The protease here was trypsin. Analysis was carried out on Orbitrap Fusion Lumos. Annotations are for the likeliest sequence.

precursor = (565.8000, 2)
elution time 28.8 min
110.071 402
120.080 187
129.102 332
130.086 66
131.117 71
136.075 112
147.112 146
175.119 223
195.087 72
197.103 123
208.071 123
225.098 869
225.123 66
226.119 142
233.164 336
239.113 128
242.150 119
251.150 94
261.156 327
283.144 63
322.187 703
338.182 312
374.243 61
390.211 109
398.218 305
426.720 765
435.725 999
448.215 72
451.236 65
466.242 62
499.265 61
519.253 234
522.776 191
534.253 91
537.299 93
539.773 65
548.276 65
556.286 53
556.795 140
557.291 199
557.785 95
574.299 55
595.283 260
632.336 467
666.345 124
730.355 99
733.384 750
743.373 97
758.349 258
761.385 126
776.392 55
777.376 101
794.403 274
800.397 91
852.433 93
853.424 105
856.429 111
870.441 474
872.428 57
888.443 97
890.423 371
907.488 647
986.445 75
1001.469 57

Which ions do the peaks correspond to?
175.12 y1 +R, 390.21 y3 +SQ, 519.25 y4 +E, 632.34 y5 +L, 733.38 y6 +T, 870.44 y7 +H, 435.73 y7^2, 398.22 b3 +FIH, 499.27 b4 +T, 852.43 y7-H2O, 426.72 y7-H2O^2, 233.16 a2, 556.80 parent-H2O^2, 557.29 parent-NH3^2, 239.11 int HT, 251.15 int IH, 110.07 H immonium, 120.08 F immonium

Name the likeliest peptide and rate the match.
FIHTLESQR [99%]
Likely interfering peptide: SHLQEYLNK [z=2] - 147.11 y1, 225.10 b2, 261.16 y2, 338.18 b3, 466.24 b4, 537.30 y4, 595.28 b5, 666.35 y5, 758.35 b6, 794.40 y6, 907.49 y7